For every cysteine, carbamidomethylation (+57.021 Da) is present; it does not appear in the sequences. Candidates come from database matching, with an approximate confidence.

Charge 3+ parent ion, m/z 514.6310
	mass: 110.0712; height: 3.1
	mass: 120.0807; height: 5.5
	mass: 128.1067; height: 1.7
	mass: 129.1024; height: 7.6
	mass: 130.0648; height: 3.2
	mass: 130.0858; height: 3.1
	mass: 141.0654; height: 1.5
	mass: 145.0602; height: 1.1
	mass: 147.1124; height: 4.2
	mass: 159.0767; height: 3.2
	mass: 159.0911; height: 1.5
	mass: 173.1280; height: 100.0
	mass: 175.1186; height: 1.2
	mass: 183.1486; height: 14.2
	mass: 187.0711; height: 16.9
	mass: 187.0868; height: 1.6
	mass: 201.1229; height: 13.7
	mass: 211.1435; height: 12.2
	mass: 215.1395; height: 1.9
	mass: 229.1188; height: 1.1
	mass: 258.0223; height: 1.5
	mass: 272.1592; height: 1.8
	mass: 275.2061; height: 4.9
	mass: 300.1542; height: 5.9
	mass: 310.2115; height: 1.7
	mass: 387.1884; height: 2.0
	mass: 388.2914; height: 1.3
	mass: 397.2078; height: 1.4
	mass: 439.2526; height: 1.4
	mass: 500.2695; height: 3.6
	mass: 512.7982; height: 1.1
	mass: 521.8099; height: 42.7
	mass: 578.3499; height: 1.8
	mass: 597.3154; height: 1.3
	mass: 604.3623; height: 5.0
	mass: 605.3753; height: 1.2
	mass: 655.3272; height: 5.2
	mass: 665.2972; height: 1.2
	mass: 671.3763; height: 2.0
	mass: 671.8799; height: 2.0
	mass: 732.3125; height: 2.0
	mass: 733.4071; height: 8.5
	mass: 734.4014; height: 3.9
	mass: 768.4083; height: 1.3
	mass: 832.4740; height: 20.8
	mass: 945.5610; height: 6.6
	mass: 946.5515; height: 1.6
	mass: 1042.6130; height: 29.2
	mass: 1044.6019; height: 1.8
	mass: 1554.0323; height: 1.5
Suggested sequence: SLGEIPIVESEIKK, very high, 99%
Modifications: none | Theoretical neutral mass: 1540.8712 Da | Bonds covered: 10 of 13 | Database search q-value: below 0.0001 | From protein: Coatomer subunit beta (COPB1, P53618) | Location: 482-495 | Neutral mass: 1540.871 Da
Matched peaks: 147.1124 = y1, 275.2061 = y2, 388.2914 = y3, 604.3623 = y5, 733.4071 = y6, 832.4740 = y7, 945.5610 = y8, 1042.6130 = y9, 521.8099 = y9^2, 578.3499 = y10^2, 671.3763 = y12^2, 201.1229 = b2, 387.1884 = b4, 500.2695 = b5, 129.1024 = y1-H2O, 130.0858 = y1-NH3, 512.7982 = y9-H2O^2, 173.1280 = a2, 159.0767 = internal GE-CO, 183.1486 = internal IP-CO, 187.0711 = internal GE, 211.1435 = internal IP, 229.1188 = internal VE, 300.1542 = internal LGE, 310.2115 = internal PIV, 397.2078 = internal GEIP, 439.2526 = internal PIVE, 655.3272 = internal PIVESE, 671.8799 = y12^2 M+1

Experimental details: The specimen is from Homo sapiens. Sample details: strain: M9-ENL1; material: cell lysate; extract: neutravidin pull-down with biotinylated micheliolide probe. Protease: trypsin. The peptide ions were fragmented by HCD; the mass spectrometer was Q Exactive Plus.